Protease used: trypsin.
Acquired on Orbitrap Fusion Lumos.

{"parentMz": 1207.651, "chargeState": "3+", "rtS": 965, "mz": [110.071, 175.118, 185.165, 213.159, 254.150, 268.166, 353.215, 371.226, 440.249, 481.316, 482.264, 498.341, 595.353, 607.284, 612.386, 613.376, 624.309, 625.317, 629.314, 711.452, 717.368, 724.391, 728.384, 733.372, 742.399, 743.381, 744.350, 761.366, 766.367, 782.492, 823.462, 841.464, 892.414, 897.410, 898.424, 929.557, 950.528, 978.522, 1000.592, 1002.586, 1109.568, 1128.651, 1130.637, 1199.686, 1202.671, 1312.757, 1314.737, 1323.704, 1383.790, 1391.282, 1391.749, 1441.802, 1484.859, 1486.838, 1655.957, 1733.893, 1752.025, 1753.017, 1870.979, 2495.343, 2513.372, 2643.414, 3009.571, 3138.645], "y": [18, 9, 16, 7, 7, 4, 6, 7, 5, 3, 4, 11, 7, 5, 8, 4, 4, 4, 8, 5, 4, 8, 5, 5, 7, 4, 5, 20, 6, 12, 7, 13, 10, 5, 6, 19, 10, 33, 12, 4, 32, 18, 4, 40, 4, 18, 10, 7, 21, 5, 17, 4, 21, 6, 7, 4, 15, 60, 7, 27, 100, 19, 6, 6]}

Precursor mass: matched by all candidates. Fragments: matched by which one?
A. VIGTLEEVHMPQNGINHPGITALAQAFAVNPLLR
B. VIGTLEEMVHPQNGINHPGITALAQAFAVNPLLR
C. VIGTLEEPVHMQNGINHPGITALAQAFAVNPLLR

A - VIGTLEEVHMPQNGINHPGITALAQAFAVNPLLR.

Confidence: confident
Fragment annotation:
  110.071 Imm-H
  175.118 y1
  185.165 a2
  213.159 b2
  268.166 int PGI
  353.215 b4-H2O
  371.226 b4
  440.249 int PGITA
  481.316 y4-NH3
  498.341 y4
  595.353 b6-H2O
  612.386 y5
  624.309 int PQNGIN
  711.452 y6
  724.391 b7-H2O
  742.399 b7
  782.492 y7
  823.462 b8-H2O
  841.464 b8
  929.557 y8
  950.528 a9
  978.522 b9
  1000.592 y9
  1109.568 b10
  1128.651 y10
  1199.686 y11
  1312.757 y12
  1383.790 y13
  1484.859 y14
  1752.025 y17
  2495.343 y24-NH3
  2643.414 y25
  3009.571 b29